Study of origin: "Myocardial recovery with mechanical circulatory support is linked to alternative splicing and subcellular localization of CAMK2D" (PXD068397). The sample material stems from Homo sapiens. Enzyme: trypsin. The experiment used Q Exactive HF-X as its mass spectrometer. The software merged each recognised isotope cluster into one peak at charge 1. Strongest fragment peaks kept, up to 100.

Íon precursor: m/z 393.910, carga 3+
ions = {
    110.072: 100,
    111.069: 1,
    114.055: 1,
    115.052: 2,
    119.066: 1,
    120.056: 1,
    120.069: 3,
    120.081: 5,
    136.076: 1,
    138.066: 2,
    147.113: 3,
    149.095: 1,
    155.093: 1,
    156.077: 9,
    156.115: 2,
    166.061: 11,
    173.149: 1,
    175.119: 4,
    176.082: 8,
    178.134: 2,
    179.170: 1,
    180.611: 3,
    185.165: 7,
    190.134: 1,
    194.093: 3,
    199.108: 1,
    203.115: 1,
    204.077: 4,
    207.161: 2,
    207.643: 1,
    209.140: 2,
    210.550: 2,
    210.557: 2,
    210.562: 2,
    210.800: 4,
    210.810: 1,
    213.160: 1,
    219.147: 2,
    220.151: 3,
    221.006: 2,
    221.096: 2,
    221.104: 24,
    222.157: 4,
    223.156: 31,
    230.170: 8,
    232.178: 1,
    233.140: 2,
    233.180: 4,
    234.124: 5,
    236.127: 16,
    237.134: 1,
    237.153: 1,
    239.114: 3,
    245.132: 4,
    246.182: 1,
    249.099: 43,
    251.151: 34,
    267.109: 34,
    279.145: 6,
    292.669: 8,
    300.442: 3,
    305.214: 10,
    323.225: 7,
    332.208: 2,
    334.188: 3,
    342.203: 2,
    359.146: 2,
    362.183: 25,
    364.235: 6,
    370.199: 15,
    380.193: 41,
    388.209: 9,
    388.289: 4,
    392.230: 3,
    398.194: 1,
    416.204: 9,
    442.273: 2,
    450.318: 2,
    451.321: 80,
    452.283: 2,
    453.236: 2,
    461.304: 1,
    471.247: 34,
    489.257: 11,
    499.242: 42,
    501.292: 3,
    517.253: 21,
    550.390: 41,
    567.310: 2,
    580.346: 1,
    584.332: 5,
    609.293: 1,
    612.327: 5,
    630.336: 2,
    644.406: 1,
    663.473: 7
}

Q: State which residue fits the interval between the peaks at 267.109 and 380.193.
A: The distance between the peaks is 113.084, which fits the residue mass of leucine or isoleucine (L/I), 113.084.

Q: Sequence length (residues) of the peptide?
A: 7 residues.

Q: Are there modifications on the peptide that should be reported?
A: Yes. Mods: a TMTpro tag on K7.

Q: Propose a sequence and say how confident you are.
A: EHLHIVK(+304.21)
Certainty: very likely, 95%

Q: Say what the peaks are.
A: immonium H 110.072; internal IV-CO 185.165; internal IV 213.160; internal HL-CO 223.156; a2 239.114; b2-H2O 249.099; internal HL 251.151; b2 267.109; whole tag 305.214; b3-H2O 362.183; internal LHI 364.235; b3 380.193; internal HLH 388.209; y1 451.321; a4 489.257; b4-H2O 499.242; internal HLHI 501.292; b4 517.253; y2 550.390; b5-H2O 612.327; b5 630.336; y3 663.473

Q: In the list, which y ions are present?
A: y1, y2 and y3.